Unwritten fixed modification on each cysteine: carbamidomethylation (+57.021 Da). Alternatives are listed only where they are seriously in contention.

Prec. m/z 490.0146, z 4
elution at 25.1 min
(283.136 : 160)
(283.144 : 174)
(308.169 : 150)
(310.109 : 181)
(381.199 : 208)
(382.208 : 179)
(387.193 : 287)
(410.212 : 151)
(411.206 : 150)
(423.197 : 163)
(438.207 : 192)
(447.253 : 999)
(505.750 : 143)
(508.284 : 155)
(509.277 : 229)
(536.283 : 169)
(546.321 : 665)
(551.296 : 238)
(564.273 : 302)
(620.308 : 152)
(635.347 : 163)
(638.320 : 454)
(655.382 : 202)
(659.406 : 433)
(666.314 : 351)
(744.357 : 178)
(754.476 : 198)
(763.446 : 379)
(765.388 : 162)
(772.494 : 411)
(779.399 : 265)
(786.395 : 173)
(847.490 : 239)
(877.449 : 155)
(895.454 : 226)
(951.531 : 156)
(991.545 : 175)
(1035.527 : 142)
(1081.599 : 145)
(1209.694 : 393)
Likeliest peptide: FDGTVEVKDGHLIVN(deam)GKK
Confidence: more likely than not
Neutral mass: 1956.029 Da
Annotation: 447.253 is y4 | 546.321 is y5 | 659.406 is y6 | 772.494 is y7 | 1081.599 is y10 | 1209.694 is y11 | 308.169 is internal-GHL | 423.197 is internal-DGHL | 438.207 is internal-KDGH

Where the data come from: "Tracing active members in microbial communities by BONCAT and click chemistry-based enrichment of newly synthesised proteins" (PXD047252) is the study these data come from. Species in the dataset: Saccharomyces cerevisiae and Escherichia coli str. K-12 substr. W3110. Conditions of this sample: extract: newly synthesised protein eluate (amino acid-blocked streptavidin beads). Digested with trypsin. Instrument of acquisition: Bruker Daltonics timsTOF series.